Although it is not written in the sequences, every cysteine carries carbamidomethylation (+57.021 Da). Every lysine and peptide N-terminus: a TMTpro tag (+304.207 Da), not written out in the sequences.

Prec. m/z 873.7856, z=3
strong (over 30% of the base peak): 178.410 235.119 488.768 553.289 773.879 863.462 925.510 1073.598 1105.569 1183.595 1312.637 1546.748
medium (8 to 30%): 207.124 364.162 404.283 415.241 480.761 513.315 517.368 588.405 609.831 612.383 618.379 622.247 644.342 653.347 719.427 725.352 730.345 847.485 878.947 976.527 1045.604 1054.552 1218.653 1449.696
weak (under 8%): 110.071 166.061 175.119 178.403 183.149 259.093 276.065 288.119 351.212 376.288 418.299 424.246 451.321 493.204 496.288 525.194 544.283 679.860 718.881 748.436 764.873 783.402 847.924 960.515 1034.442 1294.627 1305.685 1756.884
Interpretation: VLACDPLPHEEEPSEVPQLR, high
Modifications: only the fixed ones; Backbone bonds with an ion: 15 of 19; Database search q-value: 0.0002; Species: Homo sapiens; Measured neutral mass: 2618.335 Da; Residues whose order the peaks leave open: P13-E15, P17-L19
Matched peaks:
| m/z | ion |
|---|---|
| 110.071 | imm(H) |
| 175.119 | y1+ |
| 207.124 | int. PH-CO |
| 235.119 | int. PH |
| 259.093 | int. EE |
| 276.065 | int. CD |
| 364.162 | int. PHE |
| 376.288 | a1+ |
| 404.283 | b1+ |
| 493.204 | int. PHEE |
| 496.288 | y4-NH3+ |
| 513.315 | y4+ |
| 517.368 | b2+ |
| 525.194 | int. HEEE |
| 588.405 | b3+ |
| 612.383 | y5+ |
| 622.247 | int. PHEEE |
| 718.881 | b10++ |
| 725.352 | y12++ |
| 748.436 | b4+ |
| 764.873 | y13-H2O++ |
| 773.879 | y13++ |
| 783.402 | b11++ |
| 847.924 | b12++ |
| 863.462 | b5+ |
| 878.947 | y15++ |
| 925.510 | y8+ |
| 960.515 | b6+ |
| 1045.604 | a7+ |
| 1054.552 | y9+ |
| 1073.598 | b7+ |
| 1183.595 | y10+ |
| 1294.627 | y11-H2O+ |
| 1312.637 | y11+ |
| 1449.696 | y12+ |
| 1546.748 | y13+ |
| 1756.884 | y15+ |

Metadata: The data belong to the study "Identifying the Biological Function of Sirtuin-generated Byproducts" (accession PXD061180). organism=Homo sapiens. The enzyme used for digestion was trypsin. Instrument: Orbitrap Fusion Lumos, HCD.